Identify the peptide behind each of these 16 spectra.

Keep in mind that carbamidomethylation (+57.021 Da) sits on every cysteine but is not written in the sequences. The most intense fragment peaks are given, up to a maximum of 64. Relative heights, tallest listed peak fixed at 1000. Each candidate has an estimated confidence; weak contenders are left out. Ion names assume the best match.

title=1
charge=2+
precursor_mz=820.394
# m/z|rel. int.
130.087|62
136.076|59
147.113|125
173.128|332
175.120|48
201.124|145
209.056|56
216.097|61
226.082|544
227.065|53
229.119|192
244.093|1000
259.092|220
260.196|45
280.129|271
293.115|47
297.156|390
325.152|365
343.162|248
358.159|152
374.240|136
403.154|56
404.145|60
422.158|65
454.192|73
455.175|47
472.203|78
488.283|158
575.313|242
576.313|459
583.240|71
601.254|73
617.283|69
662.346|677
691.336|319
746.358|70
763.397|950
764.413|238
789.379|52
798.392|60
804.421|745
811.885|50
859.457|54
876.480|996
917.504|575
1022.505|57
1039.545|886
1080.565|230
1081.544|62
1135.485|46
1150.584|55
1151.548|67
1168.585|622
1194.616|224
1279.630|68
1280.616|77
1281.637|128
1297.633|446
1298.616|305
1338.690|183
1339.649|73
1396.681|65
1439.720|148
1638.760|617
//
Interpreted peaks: 130.09: y1-NH3, 136.08: imm(Y), 147.11: y1, 201.12: internal VE-CO, 216.10: a2, 226.08: b2-H2O, 227.07: b2-NH3, 229.12: internal VE, 244.09: b2, 259.09: internal EE, 260.20: y2, 293.12: internal EY, 325.15: b3-H2O, 343.16: b3, 358.16: internal VEE, 374.24: y3, 403.15: internal SSNN, 404.15: internal EEY-H2O, 422.16: internal EEY, 454.19: b4-H2O, 455.18: b4-NH3, 472.20: b4, 488.28: y4, 575.31: y5, 583.24: b5-H2O, 601.25: b5, 662.35: y6, 746.36: y7-NH3, 763.40: y7, 811.89: parent-NH3++, 859.46: y8-NH3, 876.48: y8, 1022.51: y9-NH3, 1039.55: y9, 1135.49: b10-NH3, 1150.58: y10-H2O, 1151.55: y10-NH3, 1168.59: y10, 1279.63: y11-H2O, 1280.62: y11-NH3, 1297.63: y11, 1396.68: y12
Proposed peptide: ENVEEYLTSSNNLK
Confidence: 99%
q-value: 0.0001 | From protein: Signal recognition particle receptor subunit beta (LOC113498464, A0A7E5W0W9) | Residues: 81-94 | Protein's organism: Trichoplusia ni | Stretches of unproven order: E1-N2

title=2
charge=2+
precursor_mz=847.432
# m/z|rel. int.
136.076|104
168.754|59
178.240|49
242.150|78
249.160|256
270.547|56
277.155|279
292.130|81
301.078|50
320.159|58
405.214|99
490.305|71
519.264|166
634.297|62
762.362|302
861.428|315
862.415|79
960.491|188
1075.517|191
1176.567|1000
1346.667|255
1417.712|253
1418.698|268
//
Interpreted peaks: 136.08: imm(Y), 242.15: internal AGI, 249.16: a2, 277.16: b2, 292.13: internal YAG, 405.21: b4, 519.26: y4, 634.30: y5, 762.36: y6, 861.43: y7, 960.49: y8, 1075.52: y9, 1176.57: y10, 1346.67: y12, 1417.71: y13
Proposed peptide: IYAGITDVVQDLCAR
Confidence: 99%
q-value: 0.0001 | From protein: Uncharacterized protein LOC113491938 (LOC113491938, A0A7E5V9H9) | Residues: 90-104 | Protein's organism: Trichoplusia ni | Stretches of unproven order: I1-Y2, L12-R15

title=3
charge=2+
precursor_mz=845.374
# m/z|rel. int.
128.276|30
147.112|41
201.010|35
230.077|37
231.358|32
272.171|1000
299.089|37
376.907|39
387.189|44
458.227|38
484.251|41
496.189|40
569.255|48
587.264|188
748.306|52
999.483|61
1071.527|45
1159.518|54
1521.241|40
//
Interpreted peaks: 230.08: internal ND, 272.17: y2, 484.25: y4, 999.48: y9, 1159.52: y10
Proposed peptide: GMNDLCGMDLVPDPR
Confidence: 90%
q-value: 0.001 | From protein: Cytochrome c oxidase subunit 5A, mitochondrial (LOC113502157, A0A7E5WF97) | Residues: 63-77 | Protein's organism: Trichoplusia ni | Stretches of unproven order: G1-L5, G7-V11, P12-D13, P14-R15

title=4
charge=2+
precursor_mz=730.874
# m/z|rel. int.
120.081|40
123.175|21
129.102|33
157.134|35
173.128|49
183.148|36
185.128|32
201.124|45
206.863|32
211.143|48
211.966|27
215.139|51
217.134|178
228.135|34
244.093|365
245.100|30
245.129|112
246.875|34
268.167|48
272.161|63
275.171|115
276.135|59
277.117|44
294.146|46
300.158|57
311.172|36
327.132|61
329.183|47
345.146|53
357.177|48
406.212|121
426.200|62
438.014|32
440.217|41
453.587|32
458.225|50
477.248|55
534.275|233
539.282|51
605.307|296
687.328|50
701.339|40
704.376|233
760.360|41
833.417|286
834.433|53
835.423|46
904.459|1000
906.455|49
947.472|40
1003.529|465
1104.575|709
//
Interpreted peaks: 129.10: y1-H2O, 157.13: internal AL-CO, 185.13: internal AL, 201.12: y2-NH3, 215.14: internal LT, 228.14: internal VAG, 244.09: b3, 272.16: internal TVA, 275.17: y3, 300.16: internal DAL, 329.18: a4, 357.18: b4, 406.21: y4, 440.22: b5-H2O, 458.23: b5, 477.25: y5, 534.28: y6, 539.28: b6-H2O, 605.31: y7, 704.38: y8, 833.42: y9, 904.46: y10, 1003.53: y11, 1104.58: y12
Proposed peptide: GDALTVAEVAGAMGAK
Confidence: 99%
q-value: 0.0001 | From protein: cyclic pyranopterin monophosphate synthase (LOC113505852, A0A7E5WVD5) | Residues: 377-392 | Protein's organism: Trichoplusia ni | Stretches of unproven order: G1-A3, G14-K16

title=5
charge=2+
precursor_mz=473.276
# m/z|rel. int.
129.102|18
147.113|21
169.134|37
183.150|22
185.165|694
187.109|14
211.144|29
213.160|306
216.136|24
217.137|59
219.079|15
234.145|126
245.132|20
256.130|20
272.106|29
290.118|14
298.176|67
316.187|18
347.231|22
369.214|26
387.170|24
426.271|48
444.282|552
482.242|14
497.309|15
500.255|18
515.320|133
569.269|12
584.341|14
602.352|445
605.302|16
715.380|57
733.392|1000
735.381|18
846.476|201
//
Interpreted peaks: 129.10: y1-H2O, 147.11: y1, 183.15: internal PL-CO, 185.17: a2, 211.14: internal PL, 213.16: b2, 216.14: y2-H2O, 217.14: internal LM-CO, 219.08: internal MS, 234.15: y2, 245.13: internal LM, 256.13: internal SAP, 272.11: internal MSA-H2O, 290.12: internal MSA, 298.18: internal PLS, 347.23: y3, 369.21: internal SAPL, 387.17: internal MSAP, 426.27: y4-H2O, 444.28: y4, 497.31: y5-H2O, 515.32: y5, 584.34: y6-H2O, 602.35: y6, 715.38: y7-H2O, 733.39: y7, 846.48: y8
Proposed peptide: VLMSAPLSK
Confidence: 99%
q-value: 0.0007 | Stretches of unproven order: none

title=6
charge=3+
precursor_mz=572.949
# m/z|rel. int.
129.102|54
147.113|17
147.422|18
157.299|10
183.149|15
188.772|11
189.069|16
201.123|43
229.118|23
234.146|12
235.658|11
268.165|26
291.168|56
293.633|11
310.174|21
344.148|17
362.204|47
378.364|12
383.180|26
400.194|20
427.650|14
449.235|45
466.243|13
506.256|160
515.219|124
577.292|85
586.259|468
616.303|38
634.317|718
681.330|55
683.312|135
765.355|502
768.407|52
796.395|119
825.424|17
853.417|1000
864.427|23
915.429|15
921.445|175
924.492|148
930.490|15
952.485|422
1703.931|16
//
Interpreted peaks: 129.10: y1-H2O, 147.11: y1, 189.07: internal MG, 234.15: y2, 268.17: internal PLG, 291.17: y3, 293.63: b5++, 362.20: y4, 383.18: y9++, 400.19: b3, 449.24: y5, 506.26: y6, 515.22: b4, 577.29: y7, 586.26: b5, 616.30: y8-H2O, 634.32: y8, 683.31: b6, 765.36: y9, 796.40: b7, 825.42: a8, 853.42: b8, 864.43: y10, 921.45: y11, 924.49: a9, 952.49: b9
Proposed peptide: RQDDAPLGVMGAGSAGSK
Confidence: 99%
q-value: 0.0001 | From protein: Ataxin-2-like protein (LOC113495904, A0A7E5VQT9) | Residues: 334-351 | Protein's organism: Trichoplusia ni | Stretches of unproven order: R1-D3

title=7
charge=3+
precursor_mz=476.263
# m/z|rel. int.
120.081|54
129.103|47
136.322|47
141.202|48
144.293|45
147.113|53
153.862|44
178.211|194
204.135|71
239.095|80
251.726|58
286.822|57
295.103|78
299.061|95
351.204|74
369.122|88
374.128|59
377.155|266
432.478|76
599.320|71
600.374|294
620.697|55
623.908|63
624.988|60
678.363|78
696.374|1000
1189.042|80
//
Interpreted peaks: 120.08: imm(F), 129.10: y1-H2O, 147.11: y1, 204.14: y2, 351.20: y3, 599.32: y5, 600.37: b6, 678.36: y6-H2O, 696.37: y6
Proposed peptide: KLTSLGMPTFFGK
Confidence: 99%
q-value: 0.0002 | From protein: non-specific serine/threonine protein kinase (LOC113497658, A0A7E5VXX4) | Residues: 105-117 | Protein's organism: Trichoplusia ni | Stretches of unproven order: K1-G6, T9-F10

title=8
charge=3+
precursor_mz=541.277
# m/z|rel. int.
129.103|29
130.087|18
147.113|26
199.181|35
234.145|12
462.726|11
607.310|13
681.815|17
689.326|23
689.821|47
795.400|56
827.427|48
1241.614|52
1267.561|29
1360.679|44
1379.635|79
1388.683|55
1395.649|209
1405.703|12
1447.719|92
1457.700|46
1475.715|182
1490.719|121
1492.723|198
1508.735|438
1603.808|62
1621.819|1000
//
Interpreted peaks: 129.10: y1-H2O, 130.09: y1-NH3, 147.11: y1, 199.18: a2, 234.15: y2, 462.73: y7++, 689.33: y11-H2O++, 689.82: y11-NH3++, 795.40: y6, 827.43: b7, 1241.61: b10, 1360.68: a11, 1388.68: b11, 1395.65: y11, 1447.72: a12, 1457.70: b12-H2O, 1475.72: b12, 1490.72: y12-H2O, 1508.74: y12, 1621.82: parent
Proposed peptide: ILGREEEEREFSK
Confidence: 99%
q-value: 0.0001 | From protein: Non-lysosomal glucosylceramidase (LOC113497787, A0A7E5VY89) | Residues: 750-762 | Protein's organism: Trichoplusia ni | Stretches of unproven order: G3-E6, E8-E10

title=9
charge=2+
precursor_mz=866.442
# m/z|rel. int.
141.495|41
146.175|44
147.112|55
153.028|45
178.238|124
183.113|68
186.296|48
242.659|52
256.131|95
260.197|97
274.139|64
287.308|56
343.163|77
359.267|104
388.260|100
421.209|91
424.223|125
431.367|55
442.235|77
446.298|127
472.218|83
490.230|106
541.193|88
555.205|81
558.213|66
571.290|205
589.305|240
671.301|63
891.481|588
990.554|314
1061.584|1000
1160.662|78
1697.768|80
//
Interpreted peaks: 147.11: y1, 256.13: internal VSS-H2O, 260.20: y2, 274.14: internal VSS, 343.16: b4, 388.26: y4, 555.21: b6-NH3, 671.30: b7, 891.48: y9, 990.55: y10, 1061.58: y11, 1160.66: y12
Proposed peptide: IGGDDNVAVSSELSGAIK
Confidence: 90%
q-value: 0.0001 | From protein: Myb-binding protein 1A-like protein (LOC113502868, A0A7E5WJ99) | Residues: 479-496 | Protein's organism: Trichoplusia ni | Stretches of unproven order: I1-D4, D5-N6, S10-S14, G15-A16

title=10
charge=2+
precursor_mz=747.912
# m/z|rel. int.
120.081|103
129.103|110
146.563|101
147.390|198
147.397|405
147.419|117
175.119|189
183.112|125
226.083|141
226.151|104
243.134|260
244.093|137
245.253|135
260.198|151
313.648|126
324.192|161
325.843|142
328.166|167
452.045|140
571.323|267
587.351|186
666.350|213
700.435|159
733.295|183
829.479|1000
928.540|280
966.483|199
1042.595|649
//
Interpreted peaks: 129.10: y1-H2O, 183.11: a2, 226.08: internal EN-H2O, 243.13: internal LE, 244.09: internal EN, 260.20: y2, 324.19: b3, 587.35: y5, 666.35: b6, 700.44: y6, 829.48: y7, 928.54: y8, 1042.60: y9
Proposed peptide: [Gln->pyro-Glu]-QVLENVEINNVIK
Confidence: 99%
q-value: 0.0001 | From protein: DNA topoisomerase 2 (LOC113498195, A0A7E5W079) | Residues: 504-516 | Protein's organism: Trichoplusia ni | Stretches of unproven order: Q1-L3, N9-V11, I12-K13

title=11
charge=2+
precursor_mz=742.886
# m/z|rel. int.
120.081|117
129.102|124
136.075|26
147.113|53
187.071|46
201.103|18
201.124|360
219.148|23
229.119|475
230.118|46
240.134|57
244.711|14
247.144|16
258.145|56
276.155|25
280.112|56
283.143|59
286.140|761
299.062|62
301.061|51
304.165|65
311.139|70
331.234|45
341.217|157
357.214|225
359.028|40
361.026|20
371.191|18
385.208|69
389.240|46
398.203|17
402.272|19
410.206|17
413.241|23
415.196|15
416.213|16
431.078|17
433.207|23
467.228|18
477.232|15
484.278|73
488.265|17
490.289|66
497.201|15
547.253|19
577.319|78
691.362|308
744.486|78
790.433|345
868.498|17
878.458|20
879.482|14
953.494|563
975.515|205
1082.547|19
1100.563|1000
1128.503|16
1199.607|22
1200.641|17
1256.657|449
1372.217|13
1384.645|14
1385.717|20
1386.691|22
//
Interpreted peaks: 120.08: imm(F), 129.10: y1-H2O, 136.08: imm(Y), 147.11: y1, 187.07: internal EG, 201.12: a2, 219.15: internal VF-CO, 229.12: b2, 247.14: internal VF, 258.15: a3, 276.16: y2, 283.14: internal FY-CO, 286.14: b3, 304.17: internal GVF, 311.14: internal FY, 357.21: a4, 385.21: b4, 389.24: y3, 410.21: internal VFY, 416.21: internal NSTL, 433.21: internal EGVF, 467.23: internal GVFY, 490.29: y4, 577.32: y5, 691.36: y6, 790.43: y7, 953.49: y8, 1082.55: y9-H2O, 1100.56: y9, 1256.66: y11
Proposed peptide: VEGVFYVNSTLEK
Confidence: 99%
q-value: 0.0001 | Stretches of unproven order: V1-E2

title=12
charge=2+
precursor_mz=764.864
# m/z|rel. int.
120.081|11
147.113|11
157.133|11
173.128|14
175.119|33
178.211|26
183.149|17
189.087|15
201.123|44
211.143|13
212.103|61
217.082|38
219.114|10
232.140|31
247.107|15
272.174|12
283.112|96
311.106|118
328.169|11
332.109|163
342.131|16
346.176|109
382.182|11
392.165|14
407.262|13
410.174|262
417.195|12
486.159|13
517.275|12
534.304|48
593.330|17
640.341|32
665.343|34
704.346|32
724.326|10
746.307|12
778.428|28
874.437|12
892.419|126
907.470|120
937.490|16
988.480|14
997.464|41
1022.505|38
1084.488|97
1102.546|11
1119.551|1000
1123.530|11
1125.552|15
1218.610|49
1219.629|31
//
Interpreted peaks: 175.12: y1, 247.11: b2-CH4SO, 283.11: a2, 311.11: b2, 328.17: internal MPV, 342.13: internal PDE, 346.18: b3-CH4SO, 382.18: a3, 392.17: b3-H2O, 410.17: b3, 517.28: y4-NH3, 534.30: y4, 665.34: y5, 778.43: y6, 907.47: y7, 1022.51: y8, 1119.55: y9, 1218.61: y10
Proposed peptide: M[Oxidation]YVPDEIMPVYR
Confidence: 99%
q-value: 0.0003 | From protein: Pyridoxal kinase (LOC113499034, A0A7E5W3S8) | Residues: 123-134 | Protein's organism: Trichoplusia ni | Stretches of unproven order: M1-Y2, P9-Y11

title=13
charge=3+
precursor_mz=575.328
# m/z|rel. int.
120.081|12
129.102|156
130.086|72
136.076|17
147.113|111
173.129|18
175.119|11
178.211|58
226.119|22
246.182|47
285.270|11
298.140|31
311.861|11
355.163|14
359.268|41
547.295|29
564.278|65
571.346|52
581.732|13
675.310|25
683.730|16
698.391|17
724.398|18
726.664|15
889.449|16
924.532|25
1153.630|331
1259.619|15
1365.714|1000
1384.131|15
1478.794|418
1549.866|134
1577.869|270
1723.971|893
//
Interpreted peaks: 129.10: y1-H2O, 130.09: y1-NH3, 147.11: y1, 246.18: y2, 359.27: y3, 571.35: y5, 1153.63: b10, 1365.71: b12, 1478.79: b13, 1549.87: a14, 1577.87: b14, 1723.97: parent
Proposed peptide: SSRPELVIRDPDIVK
Confidence: 90%
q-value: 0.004 | From protein: unspecific monooxygenase (LOC113500158, A0A7E5W7L0) | Residues: 74-88 | Protein's organism: Trichoplusia ni | Stretches of unproven order: S1-D10, P11-D12

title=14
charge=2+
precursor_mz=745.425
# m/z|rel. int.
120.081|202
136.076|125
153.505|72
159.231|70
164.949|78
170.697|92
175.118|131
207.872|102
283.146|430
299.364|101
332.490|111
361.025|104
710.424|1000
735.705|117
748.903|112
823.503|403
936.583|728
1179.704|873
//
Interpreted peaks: 120.08: imm(F), 136.08: imm(Y), 175.12: y1, 283.15: a2, 823.50: y7, 936.58: y8, 1179.70: y11
Proposed peptide: FYSGVIIPVLPER
Confidence: 90%
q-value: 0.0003 | Stretches of unproven order: F1-Y2, S3-V5, I7-E12

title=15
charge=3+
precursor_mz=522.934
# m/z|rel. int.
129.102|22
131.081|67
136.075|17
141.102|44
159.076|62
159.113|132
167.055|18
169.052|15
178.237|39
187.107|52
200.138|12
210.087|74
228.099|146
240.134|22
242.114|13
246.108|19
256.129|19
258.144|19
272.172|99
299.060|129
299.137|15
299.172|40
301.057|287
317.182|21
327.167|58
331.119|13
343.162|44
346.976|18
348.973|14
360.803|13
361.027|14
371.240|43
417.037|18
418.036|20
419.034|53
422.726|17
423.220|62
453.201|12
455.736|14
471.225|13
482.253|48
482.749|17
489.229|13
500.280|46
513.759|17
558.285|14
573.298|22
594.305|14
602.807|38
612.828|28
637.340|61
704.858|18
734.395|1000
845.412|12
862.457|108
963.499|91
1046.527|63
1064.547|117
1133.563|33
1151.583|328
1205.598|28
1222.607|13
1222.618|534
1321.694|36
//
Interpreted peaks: 131.08: a2, 159.08: b2, 159.11: internal SV-CO, 187.11: internal SV, 228.10: b3-H2O, 240.13: internal SVA-H2O, 246.11: b3, 258.14: internal SVA, 272.17: y2, 327.17: b4-H2O, 371.24: y3, 422.73: y7-H2O++, 423.22: y7-NH3++, 482.25: y8++, 500.28: y4, 602.81: y11-H2O++, 637.34: y5, 704.86: y13++, 734.40: y6, 862.46: y7, 963.50: y8, 1046.53: y9-H2O, 1064.55: y9, 1133.56: y10-H2O, 1151.58: y10, 1205.60: y11-NH3, 1222.62: y11, 1321.69: y12
Proposed peptide: ASSVASTTQPHEVPR
Confidence: 99%
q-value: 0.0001 | From protein: Uncharacterized protein LOC113498982 isoform X1 (LOC113498982, A0A7E5W497) | Residues: 692-706 | Protein's organism: Trichoplusia ni | Stretches of unproven order: A1-S2, P14-R15

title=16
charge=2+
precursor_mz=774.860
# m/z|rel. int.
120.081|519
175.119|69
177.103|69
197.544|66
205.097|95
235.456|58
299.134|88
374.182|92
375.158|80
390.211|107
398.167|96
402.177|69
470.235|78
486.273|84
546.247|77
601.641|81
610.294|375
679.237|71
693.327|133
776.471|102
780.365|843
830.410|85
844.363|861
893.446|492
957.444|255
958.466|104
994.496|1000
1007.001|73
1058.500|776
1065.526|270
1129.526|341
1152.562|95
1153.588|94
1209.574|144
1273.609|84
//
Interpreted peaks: 120.08: imm(F), 175.12: y1, 177.10: internal GF-CO, 205.10: internal GF, 390.21: y4, 402.18: b5-H2O, 610.29: y6, 780.37: y8-CH4SO, 844.36: y8, 893.45: y9-CH4SO, 957.44: y9, 994.50: y10-CH4SO, 1058.50: y10, 1065.53: y11-CH4SO, 1129.53: y11, 1152.56: y12-CH4SO, 1273.61: y13
Proposed peptide: AGFGSATLSM[Oxidation]GYSGAR
Confidence: 99%
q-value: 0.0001 | From protein: Malate dehydrogenase (LOC113495992, A0A7E5VRR1) | Residues: 248-263 | Protein's organism: Trichoplusia ni | Stretches of unproven order: A1-F3, G4-S5, S9-M10, G11-Y12, S13-A15

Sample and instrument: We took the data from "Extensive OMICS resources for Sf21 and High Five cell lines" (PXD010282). The study's record names Spodoptera frugiperda and Trichoplusia ni. Proteins were cut into peptides with trypsin. Where isotope peaks gave a fragment's charge, it was converted to its singly charged m/z.